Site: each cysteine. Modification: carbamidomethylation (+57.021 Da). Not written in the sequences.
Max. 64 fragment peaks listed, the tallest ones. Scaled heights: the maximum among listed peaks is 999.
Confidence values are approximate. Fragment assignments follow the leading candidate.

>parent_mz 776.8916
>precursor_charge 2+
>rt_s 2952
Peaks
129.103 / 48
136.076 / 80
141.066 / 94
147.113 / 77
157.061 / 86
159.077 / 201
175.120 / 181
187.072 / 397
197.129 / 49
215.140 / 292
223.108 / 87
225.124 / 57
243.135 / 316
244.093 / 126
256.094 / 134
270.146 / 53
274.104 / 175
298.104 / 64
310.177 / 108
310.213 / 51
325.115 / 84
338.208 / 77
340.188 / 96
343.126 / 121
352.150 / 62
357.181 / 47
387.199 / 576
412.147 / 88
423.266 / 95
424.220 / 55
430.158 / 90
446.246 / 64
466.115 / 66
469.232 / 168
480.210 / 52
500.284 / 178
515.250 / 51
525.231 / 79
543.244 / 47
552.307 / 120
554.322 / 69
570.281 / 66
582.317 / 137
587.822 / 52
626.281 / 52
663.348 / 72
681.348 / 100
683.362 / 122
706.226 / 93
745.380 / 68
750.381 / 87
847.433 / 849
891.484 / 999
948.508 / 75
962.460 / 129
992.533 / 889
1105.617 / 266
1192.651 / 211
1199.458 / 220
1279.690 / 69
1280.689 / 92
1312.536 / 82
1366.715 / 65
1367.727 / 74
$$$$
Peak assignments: 129.103 y1-H2O | 136.076 imm. Y | 147.113 y1 | 159.077 a2 | 187.072 b2 | 197.129 int IT-H2O | 215.140 int IT | 225.124 int LE-H2O | 243.135 int LE | 256.094 b3-H2O | 274.104 b3 | 310.177 y2 | 340.188 int PLE | 343.126 b4-H2O | 423.266 y3 | 430.158 b5-H2O | 446.246 y7++ | 469.232 int PLEE | 543.244 b6-H2O | 552.307 y4 | 582.317 int PLEEL | 587.822 y10-H2O++ | 681.348 y5 | 745.380 int PLEELY | 891.484 y7 | 992.533 y8 | 1105.617 y9 | 1192.651 y10 | 1279.690 y11 | 1280.689 y11 isotope | 1366.715 y12 | 1367.727 y12 isotope
Possible identities:
1. GESSSITPLEELYK (almost certain, 99%)
Chemical formula: C68H109N15O26
Theoretical neutral mass: 1551.7668 Da
Precursor mass error: +1.2 ppm
Bond coverage: 11 of 13
Protein match: Rab GDP dissociation inhibitor alpha (GDI1, P31150)
Protein positions: 41-54
Organism: Homo sapiens
Neutral mass: 1551.769 Da
Residues the ladder does not order: G1-E2, P8-L9

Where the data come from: The sample was taken from Homo sapiens. For these spectra the fragmentation method was HCD.